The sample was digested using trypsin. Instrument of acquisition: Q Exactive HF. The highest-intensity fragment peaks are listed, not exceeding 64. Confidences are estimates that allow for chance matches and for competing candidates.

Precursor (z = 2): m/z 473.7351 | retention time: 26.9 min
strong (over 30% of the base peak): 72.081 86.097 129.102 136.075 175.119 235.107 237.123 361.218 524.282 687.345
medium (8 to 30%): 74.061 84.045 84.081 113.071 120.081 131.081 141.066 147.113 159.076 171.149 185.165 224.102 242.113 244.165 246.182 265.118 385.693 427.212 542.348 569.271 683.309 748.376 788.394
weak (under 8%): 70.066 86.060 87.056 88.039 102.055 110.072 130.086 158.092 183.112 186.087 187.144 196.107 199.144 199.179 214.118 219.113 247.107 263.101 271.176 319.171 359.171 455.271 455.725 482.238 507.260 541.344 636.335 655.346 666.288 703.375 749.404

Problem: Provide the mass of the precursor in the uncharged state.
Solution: 945.456 Da, calculated as (m/z − 1.00728) × 2.

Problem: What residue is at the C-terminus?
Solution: R = arginine.

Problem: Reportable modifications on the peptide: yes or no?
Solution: Negative.

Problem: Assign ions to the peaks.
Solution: V immonium (72.081), T immonium (74.061), a2 (131.081), Y immonium (136.075), b2-H2O (141.066), y1-NH3 (158.092), b2 (159.076), y1 (175.119), internal-TY-CO (237.123), b3-H2O (242.113), internal-TY-H2O (247.107), internal-TY (265.118), y3 (361.218), y6-H2O^2+ (385.693), y4-NH3 (507.260), y4 (524.282), y5 (687.345), y6 (788.394)

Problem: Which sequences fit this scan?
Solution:
* GTTYYSVR: 99%
Probably co-isolated: DFNSYGSR (2+, m/z 473.21): b2 (263.101), y3 (319.171), y4 (482.238), y5 (569.271), y6 (683.309)